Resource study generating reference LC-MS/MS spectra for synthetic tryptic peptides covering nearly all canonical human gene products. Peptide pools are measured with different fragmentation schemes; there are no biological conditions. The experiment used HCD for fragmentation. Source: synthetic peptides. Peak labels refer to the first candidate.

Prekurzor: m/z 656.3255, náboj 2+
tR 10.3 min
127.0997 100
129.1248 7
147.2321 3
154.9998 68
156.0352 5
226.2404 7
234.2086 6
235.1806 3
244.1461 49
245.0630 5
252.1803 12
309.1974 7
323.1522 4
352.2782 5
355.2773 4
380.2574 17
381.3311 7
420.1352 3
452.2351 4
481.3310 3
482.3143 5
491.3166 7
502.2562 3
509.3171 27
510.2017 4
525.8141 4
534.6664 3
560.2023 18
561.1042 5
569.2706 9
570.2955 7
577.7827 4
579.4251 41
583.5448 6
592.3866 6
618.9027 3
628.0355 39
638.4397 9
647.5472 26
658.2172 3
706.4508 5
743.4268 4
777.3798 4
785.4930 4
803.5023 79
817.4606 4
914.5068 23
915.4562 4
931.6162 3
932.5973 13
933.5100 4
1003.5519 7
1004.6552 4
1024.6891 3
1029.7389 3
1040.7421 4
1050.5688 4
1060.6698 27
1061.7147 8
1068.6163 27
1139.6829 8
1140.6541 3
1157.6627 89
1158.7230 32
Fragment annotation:
* 502.2562 = y9^2
Best candidate: GPPGAEPHSTHPK
Reliability: 60%